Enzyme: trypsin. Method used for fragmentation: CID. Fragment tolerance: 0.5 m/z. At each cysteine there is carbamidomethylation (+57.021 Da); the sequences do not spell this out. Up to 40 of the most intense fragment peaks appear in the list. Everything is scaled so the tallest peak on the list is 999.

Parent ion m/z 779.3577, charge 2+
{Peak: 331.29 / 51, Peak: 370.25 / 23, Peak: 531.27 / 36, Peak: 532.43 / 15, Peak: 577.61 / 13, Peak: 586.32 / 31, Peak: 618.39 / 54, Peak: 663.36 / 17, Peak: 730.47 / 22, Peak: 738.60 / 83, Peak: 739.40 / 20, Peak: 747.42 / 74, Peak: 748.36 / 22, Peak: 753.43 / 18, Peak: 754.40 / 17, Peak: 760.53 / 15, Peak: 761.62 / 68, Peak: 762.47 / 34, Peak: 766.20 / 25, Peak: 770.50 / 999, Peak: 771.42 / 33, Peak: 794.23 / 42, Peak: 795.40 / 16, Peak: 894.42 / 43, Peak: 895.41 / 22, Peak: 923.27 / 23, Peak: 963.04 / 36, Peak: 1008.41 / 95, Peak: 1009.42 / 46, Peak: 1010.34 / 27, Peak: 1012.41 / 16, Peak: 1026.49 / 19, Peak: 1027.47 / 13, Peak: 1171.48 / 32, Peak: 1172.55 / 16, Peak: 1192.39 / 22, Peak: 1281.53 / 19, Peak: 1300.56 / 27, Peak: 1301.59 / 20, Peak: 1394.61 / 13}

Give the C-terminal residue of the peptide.
It is lysine (K).

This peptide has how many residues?
Length: 13 residues.

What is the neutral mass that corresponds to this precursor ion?
From (m/z − 1.00728) × 2 we get 1556.701 Da.

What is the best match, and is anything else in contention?
- QEEYNM[+15.9949]ESSIALK, firm

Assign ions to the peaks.
331.29 -> y3, 531.27 -> y5, 532.43 -> y5 isotope, 586.32 -> y10(2+), 618.39 -> y6, 730.47 -> y7-17, 747.42 -> y7, 748.36 -> y7 isotope, 770.50 -> p-18(2+), 794.23 -> b6-17, 795.40 -> b6-17 isotope, 894.42 -> y8, 895.41 -> y8 isotope, 923.27 -> b7-17, 1008.41 -> y9, 1171.48 -> y10, 1172.55 -> y10 isotope, 1300.56 -> y11, 1301.59 -> y11 isotope

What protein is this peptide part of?
Sushi, von Willebrand factor type A, EGF and pentraxin domain-containing protein 1 (A0A8W8JQB4), residues 594 to 606.

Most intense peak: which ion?
The peak at m/z 770.50 belongs to p-18(2+), i.e. the whole peptide after loss of water.